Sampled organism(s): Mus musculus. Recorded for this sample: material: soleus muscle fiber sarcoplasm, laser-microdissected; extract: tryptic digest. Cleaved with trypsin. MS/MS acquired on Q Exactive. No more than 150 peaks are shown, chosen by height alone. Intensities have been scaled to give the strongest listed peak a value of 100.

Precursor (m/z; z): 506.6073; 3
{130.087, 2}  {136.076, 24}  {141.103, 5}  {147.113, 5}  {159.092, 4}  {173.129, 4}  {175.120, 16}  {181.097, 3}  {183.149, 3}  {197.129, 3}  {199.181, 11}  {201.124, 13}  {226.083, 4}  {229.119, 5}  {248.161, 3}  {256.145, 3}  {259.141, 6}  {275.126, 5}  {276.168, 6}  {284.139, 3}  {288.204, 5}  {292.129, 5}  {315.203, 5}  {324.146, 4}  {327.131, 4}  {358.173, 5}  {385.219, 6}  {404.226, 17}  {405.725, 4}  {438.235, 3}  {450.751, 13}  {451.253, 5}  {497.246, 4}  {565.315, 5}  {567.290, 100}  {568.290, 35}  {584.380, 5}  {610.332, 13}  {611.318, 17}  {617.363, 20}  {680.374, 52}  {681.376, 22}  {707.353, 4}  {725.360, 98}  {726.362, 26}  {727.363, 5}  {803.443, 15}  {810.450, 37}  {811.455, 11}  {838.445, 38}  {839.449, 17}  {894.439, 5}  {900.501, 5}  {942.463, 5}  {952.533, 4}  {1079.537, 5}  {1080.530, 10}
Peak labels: 175.120 (y1) | 276.168 (y2) | 404.226 (y3) | 567.290 (y4) | 680.374 (y5) | 229.119 (b2) | 385.219 (b3) | 611.318 (b5) | 725.360 (b6) | 838.445 (b7) | 259.141 (y2-NH3) | 707.353 (b6-H2O) | 201.124 (a2) | 810.450 (a7) | 292.129 (int. YQ) | 497.246 (int. RPEN) | 136.076 (immonium Y) | 568.290 (y4 M+1) | 681.376 (y5 M+1) | 726.362 (b6 M+1) | 727.363 (b6 M+2) | 811.455 (a7 M+1) | 839.449 (b7 M+1)
Candidate: DIRPENIIYQTR
Est. probability: 0.99
Also possible: n/a
Mods: none
Theoretical neutral mass: 1516.7998 Da
Error: +0.2 ppm
Cleavages seen: 9 of 11
Species: Mus musculus
Observed mass: 1516.800 Da
Peptide ends: one end was not made by the enzyme
Order not shown by the fragments: D1-I2, P4-E5